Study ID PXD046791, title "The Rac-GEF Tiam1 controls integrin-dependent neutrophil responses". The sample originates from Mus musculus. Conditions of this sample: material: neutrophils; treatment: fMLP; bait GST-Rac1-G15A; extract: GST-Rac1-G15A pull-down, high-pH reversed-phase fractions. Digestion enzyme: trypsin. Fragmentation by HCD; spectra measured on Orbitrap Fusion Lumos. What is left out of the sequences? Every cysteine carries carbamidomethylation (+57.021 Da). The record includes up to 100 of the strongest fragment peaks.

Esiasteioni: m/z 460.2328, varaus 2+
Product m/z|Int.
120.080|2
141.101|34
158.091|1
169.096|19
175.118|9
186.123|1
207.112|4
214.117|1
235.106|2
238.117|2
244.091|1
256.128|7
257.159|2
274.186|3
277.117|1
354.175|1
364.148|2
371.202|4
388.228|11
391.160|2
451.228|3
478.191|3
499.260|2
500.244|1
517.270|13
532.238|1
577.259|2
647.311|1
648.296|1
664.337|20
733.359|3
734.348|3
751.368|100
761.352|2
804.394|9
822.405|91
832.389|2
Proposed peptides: {"PASFENVR": 0.99}
Formula: C40H62N12O13
Precursor mass error: -5.3 ppm
Intensity explained: 98%
Bond coverage: 7 of 7
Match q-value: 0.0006
What each peak is: 120.080 (imm. F); 141.101 (a2+); 158.091 (y1-NH3+); 169.096 (b2+); 175.118 (y1+); 186.123 (internal-NV-CO); 207.112 (internal-SF-CO); 214.117 (internal-NV); 235.106 (internal-SF); 238.117 (b3-H2O+); 244.091 (internal-EN); 256.128 (b3+); 257.159 (y2-NH3+); 274.186 (y2+); 277.117 (internal-FE); 364.148 (internal-SFE); 371.202 (y3-NH3+); 388.228 (y3+); 391.160 (internal-FEN); 451.228 (precursor-H2O++); 478.191 (internal-SFEN); 499.260 (y4-H2O+); 500.244 (y4-NH3+); 517.270 (y4+); 532.238 (b5+); 647.311 (y5-NH3+); 664.337 (y5+); 733.359 (y6-H2O+); 734.348 (y6-NH3+); 751.368 (y6+); 804.394 (y7-H2O+); 822.405 (y7+)